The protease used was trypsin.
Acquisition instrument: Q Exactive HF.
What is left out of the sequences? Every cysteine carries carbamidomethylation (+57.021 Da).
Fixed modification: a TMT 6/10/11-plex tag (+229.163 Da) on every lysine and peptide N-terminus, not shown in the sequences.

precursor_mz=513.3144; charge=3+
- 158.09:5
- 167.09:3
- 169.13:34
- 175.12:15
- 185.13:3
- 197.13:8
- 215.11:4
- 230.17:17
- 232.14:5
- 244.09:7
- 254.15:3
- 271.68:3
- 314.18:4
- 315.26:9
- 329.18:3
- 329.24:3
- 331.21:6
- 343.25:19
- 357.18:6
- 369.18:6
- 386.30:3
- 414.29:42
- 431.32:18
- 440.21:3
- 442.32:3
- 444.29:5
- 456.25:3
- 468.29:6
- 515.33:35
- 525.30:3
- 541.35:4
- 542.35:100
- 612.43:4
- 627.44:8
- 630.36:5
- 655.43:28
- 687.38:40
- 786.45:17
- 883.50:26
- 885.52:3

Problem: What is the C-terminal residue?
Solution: That is arginine (R).

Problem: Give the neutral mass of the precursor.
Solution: The calculation (m/z − 1.00728) × 3 returns 1536.921 Da.

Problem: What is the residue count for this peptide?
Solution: 13 residues in total.

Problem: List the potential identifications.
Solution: IAQIPVGDALVGR (confidence 99%)

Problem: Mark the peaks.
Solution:
158.09	y1-NH3
169.13	internal PV-CO
175.12	y1
185.13	internal AL
197.13	internal PV
215.11	y2-NH3
230.17	intact tag
232.14	y2
244.09	internal GDA
254.15	internal PVG
314.18	y3-NH3
315.26	a1
331.21	y3
343.25	b1
357.18	internal GDAL
369.18	internal PVGD
386.30	a2
414.29	b2
440.21	internal PVGDA
444.29	y4
515.33	y5
542.35	b3
627.44	a4
630.36	y6
655.43	b4
687.38	y7
786.45	y8
883.50	y9

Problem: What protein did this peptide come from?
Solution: ATP synthase subunit alpha (atpA, Q31RF1), residues 95 to 107 (shared; other genes: 1).

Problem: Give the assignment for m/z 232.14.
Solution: Assignment for m/z 232.14: y2, i.e. the last 2 residues (GR), charge 1+.

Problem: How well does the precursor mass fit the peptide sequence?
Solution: Expected m/z 513.3136; deviation +1.5 ppm.